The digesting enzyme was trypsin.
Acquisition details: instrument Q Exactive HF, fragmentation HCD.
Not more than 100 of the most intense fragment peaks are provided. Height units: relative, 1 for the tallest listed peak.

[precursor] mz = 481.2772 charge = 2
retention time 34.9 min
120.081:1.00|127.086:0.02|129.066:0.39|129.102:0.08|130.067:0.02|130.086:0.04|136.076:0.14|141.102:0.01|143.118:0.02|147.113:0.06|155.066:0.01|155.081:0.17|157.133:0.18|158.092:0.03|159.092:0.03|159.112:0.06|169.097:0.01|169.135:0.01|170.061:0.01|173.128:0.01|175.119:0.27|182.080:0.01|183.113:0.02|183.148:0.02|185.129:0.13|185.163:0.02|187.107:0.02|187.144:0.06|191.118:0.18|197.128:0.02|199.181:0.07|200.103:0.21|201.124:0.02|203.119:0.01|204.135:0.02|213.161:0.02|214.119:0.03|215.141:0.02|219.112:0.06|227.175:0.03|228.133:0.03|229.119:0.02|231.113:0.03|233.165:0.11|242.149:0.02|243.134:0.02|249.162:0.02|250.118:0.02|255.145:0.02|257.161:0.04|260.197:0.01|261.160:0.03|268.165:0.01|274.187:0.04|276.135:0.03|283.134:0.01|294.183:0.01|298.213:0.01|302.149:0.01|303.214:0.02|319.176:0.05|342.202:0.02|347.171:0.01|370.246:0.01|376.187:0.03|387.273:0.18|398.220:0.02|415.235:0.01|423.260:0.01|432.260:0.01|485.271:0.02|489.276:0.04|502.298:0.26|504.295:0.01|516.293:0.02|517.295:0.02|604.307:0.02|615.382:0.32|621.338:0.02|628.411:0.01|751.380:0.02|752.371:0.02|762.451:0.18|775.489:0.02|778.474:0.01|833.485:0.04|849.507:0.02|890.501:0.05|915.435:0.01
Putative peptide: AGAFLDLVR - 99%
PTMs: none; Molecular formula: C44H72N12O12; Calculated mass: 960.5393 Da; Error: +0.6 ppm; Matched intensity: 66%; Cleavages seen: 8 of 8; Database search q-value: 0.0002; Precursor neutral mass: 960.540 Da; Order not fixed by the main ion series: none
Fragment annotation:
immonium F 120.081
b2 129.066
y1-17 158.092
y1 175.119
int(LV-28) 185.163
int(AF-28) 191.118
b3 200.103
int(LD-28) 201.124
int(LV) 213.161
int(AF) 219.112
int(LD) 229.119
int(FL-28) 233.165
y2-17 257.161
int(FL) 261.160
y2 274.187
int(GAF) 276.135
a4 319.176
int(LDL) 342.202
b4 347.171
y3-17 370.246
int(FLD) 376.187
y3 387.273
y4-17 485.271
y4 502.298
y5 615.382
y6 762.451
y7 833.485
y8 890.501